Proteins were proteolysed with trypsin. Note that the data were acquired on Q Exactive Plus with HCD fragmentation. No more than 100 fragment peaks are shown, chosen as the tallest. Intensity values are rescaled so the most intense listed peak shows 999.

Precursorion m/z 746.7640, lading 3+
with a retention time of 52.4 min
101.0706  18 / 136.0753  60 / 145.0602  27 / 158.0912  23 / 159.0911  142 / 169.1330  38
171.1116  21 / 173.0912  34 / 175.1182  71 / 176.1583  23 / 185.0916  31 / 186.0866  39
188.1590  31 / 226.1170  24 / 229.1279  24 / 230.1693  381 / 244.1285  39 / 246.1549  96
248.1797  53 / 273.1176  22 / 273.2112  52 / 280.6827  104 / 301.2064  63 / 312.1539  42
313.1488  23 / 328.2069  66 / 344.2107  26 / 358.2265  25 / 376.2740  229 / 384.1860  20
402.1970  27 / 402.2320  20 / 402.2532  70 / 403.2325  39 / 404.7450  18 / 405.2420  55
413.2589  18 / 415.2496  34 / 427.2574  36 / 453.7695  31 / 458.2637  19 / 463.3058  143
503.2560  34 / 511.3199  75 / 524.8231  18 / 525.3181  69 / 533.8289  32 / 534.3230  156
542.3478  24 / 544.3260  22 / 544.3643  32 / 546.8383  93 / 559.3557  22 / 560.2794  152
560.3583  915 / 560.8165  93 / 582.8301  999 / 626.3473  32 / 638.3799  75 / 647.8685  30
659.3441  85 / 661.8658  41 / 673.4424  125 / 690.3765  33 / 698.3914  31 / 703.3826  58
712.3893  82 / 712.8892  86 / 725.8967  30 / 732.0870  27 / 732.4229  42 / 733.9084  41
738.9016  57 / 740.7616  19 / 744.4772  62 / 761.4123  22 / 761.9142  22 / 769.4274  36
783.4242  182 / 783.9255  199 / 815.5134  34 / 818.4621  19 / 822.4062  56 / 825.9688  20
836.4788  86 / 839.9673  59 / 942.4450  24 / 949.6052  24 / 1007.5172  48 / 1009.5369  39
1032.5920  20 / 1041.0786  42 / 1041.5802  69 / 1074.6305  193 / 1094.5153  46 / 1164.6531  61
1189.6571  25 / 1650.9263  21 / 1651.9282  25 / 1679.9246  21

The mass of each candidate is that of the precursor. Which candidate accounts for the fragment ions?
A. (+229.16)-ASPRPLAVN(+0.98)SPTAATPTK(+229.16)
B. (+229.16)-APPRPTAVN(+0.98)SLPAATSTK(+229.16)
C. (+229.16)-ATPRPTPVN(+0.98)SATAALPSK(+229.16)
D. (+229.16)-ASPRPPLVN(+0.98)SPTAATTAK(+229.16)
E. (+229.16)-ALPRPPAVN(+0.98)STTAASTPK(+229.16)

Option C. Count the b and y ions that match: 3 for A, 2 for B, 21 for C, 2 for D and 2 for E.

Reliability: 99%
Peak identities: 376.2740: y1, 463.3058: y2, 560.3583: y3, 280.6827: y3(2+), 673.4424: y4, 744.4772: y5, 815.5134: y6, 1074.6305: y9, 1189.6571: y10, 301.2064: b1, 402.2532: b2, 328.2069: b4(2+), 427.2574: b6(2+), 525.3181: b8(2+), 1164.6531: b9, 582.8301: b9(2+), 626.3473: b10(2+), 661.8658: b11(2+), 712.3893: b12(2+), 783.4242: b14(2+), 839.9673: b15(2+), 542.3478: y3-H2O, 783.9255: y14-NH3(2+), 638.3799: b4-NH3, 836.4788: b6-NH3, 1032.5920: b8-NH3, 703.3826: b12-H2O(2+), 738.9016: b13-H2O(2+), 273.2112: a1, 740.7616: precursor-H2O(3+), 173.0912: internal AT, 185.0916: internal PS, 226.1170: internal ATA-H2O, 244.1285: internal ATA, 312.1539: internal PVN(+0.98), 230.1693: tag ion, 712.8892: b12(2+) iso1